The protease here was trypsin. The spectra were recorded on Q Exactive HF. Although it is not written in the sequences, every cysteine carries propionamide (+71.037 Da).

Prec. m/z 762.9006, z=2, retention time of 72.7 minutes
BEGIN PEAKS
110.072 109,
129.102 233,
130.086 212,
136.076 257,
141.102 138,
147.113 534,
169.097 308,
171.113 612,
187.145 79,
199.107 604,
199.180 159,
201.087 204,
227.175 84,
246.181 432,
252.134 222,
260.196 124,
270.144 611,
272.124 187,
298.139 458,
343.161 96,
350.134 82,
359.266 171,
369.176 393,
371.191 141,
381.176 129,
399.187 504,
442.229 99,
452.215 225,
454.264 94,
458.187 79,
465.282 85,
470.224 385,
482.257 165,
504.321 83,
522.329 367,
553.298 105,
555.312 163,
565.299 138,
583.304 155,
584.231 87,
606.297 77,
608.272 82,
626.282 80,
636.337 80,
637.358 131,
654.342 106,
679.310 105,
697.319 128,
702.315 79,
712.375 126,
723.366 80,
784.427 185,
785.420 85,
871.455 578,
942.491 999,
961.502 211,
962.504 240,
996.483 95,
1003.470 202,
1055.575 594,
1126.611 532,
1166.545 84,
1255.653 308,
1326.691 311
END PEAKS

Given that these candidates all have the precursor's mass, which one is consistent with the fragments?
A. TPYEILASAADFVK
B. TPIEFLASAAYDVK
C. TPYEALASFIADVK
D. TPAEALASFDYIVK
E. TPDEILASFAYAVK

(D)
Compare the matched b and y ions: 5 for A, 5 for B, 5 for C, 21 for D and 6 for E.

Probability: 99%
Peak labels: y1-H2O at 129.10 | y1-NH3 at 130.09 | Imm-Y at 136.08 | internal PA-CO at 141.10 | y1 at 147.11 | internal PA at 169.10 | a2 at 171.11 | b2 at 199.11 | internal AE at 201.09 | y2 at 246.18 | b3-H2O at 252.13 | b3 at 270.14 | internal AEA at 272.12 | internal PAE at 298.14 | internal SFD at 350.13 | y3 at 359.27 | internal PAEA at 369.18 | a4 at 371.19 | b4-H2O at 381.18 | b4 at 399.19 | a5 at 442.23 | b5-H2O at 452.22 | b5 at 470.22 | internal PAEAL at 482.26 | y4-H2O at 504.32 | y4 at 522.33 | internal PAEALA at 553.30 | a6 at 555.31 | b6-H2O at 565.30 | b6 at 583.30 | b7-H2O at 636.34 | y5 at 637.36 | b7 at 654.34 | y13²⁺ at 712.38 | b8-H2O at 723.37 | y6 at 784.43 | y7 at 871.46 | y8 at 942.49 | b10 at 1003.47 | y9 at 1055.58 | y10 at 1126.61 | b11 at 1166.55 | y11 at 1255.65 | y12 at 1326.69